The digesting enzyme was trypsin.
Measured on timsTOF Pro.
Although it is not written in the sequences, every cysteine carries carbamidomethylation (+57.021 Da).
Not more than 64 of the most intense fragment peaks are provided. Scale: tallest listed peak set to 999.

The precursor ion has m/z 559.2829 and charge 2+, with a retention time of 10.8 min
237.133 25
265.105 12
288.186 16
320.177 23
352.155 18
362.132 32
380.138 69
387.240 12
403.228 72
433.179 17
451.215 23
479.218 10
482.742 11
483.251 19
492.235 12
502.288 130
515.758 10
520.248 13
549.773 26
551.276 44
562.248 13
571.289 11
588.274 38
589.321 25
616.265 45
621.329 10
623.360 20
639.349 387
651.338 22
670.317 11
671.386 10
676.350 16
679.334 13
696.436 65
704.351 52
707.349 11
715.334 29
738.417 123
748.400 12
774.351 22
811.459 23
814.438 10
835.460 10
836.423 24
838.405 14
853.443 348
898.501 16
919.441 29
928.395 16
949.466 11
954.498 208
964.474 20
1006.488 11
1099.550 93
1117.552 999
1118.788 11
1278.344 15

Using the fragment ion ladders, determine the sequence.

The precursor is at m/z 559.2829, its charge is 2+, and its neutral mass is 1116.551 Da.

y series | from C-terminus | start H2O + H+ (19.018):
y 403.228: +384.210 = a stretch of undetermined residues
y 502.288: +99.060 = V
y 639.349: +137.061 = H
y 738.417: +99.068 = V
y 853.443: +115.026 = D
y 954.498: +101.055 = T
The whole peptide (MH+) lies 163.06 above the last y ion, matching Y

We read the b series from the N-terminus, starting from a proton (1.007):
b 380.138: +379.131 = a stretch of undetermined residues
b 479.218: +99.080 = V
b 616.265: +137.047 = H
b 715.334: +99.069 = V
End of the b ladder to MH+ - H2O: 384.21 = a stretch of undetermined residues

These singly charged ions give only part of the sequence: YTDVHV{384.210}.

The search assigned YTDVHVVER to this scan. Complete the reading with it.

- VER: calculated 384.212, observed 384.210
Total: 1116.556 Da calculated, 1116.551 Da from the precursor.

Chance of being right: 99%
Explained peaks:
237.133: int. VH
320.177: y5++
352.155: int. DVH
362.132: b3-H2O
380.138: b3
403.228: y3
451.215: a4
479.218: b4
502.288: y4
588.274: a5
616.265: b5
621.329: y5-H2O
639.349: y5
715.334: b6
738.417: y6
836.423: y7-NH3
853.443: y7
954.498: y8
1117.552: p